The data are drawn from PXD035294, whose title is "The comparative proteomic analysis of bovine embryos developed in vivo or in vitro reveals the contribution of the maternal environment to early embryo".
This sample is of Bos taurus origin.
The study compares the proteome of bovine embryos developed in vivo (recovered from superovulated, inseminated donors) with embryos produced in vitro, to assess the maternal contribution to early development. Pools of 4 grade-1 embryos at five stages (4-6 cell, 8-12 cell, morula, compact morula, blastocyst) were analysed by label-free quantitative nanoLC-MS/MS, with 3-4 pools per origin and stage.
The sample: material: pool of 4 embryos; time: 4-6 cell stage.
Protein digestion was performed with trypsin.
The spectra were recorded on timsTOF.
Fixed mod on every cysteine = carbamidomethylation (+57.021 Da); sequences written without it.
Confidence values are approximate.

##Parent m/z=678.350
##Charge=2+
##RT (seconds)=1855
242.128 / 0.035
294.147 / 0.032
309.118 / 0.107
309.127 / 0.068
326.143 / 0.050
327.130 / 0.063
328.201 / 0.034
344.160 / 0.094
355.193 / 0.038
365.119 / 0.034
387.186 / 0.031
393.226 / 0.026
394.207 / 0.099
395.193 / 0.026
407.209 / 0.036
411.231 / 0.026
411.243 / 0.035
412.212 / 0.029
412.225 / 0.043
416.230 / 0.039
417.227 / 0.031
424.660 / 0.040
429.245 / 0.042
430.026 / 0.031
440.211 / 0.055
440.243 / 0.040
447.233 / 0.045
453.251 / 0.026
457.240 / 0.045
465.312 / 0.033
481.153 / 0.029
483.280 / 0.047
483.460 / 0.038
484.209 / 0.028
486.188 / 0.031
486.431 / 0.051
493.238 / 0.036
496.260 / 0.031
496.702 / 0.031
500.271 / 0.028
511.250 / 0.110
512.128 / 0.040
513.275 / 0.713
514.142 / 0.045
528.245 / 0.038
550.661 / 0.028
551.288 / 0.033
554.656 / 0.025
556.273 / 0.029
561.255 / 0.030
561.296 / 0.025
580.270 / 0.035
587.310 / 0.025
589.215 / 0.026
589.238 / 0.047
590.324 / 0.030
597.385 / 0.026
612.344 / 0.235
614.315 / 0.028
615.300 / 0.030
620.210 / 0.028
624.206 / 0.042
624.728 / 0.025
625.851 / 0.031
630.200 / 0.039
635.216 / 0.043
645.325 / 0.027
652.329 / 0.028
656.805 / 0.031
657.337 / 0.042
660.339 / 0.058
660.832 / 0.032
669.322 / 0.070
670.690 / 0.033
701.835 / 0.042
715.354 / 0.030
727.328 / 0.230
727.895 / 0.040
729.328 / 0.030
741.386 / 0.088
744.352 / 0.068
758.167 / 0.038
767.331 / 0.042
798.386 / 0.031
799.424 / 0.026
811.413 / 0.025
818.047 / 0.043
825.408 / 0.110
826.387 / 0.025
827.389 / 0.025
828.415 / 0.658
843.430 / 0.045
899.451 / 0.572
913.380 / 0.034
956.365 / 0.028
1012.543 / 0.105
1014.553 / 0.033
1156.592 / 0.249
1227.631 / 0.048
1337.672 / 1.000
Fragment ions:
* 416.230 = y4
* 513.275 = y5 +P
* 612.344 = y6 +V
* 741.386 = y7 +E
* 828.415 = y8 +S
* 899.451 = y9 +A
* 1012.543 = y10 +I
* 1156.592 = y12 +GS
* 1227.631 = y13 +A
* 614.315 = y13(2+)
* 344.160 = b4
* 457.240 = b5 +I
* 615.300 = b7 +AS
* 744.352 = b8 +E
* 843.430 = b9 +V
* 496.260 = y5-17
* 326.143 = b4-18
* 327.130 = b4-17
* 440.211 = b5-17
* 511.250 = b6-17
* 727.328 = b8-17
* 825.408 = b9-18
* 826.387 = b9-17
* 429.245 = a5
* 587.310 = a7
* 387.186 = internal-ASEV
* 827.389 = b9-17 iso1
Likeliest peptide: QAGSIASEVPGPSR
Reliability: 99%
Also possible: none
Mods: none
Chemical formula: C56H94N18O21
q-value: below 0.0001
Measured neutral mass: 1354.685 Da
Order not shown by the fragments: G3-S4, G11-R14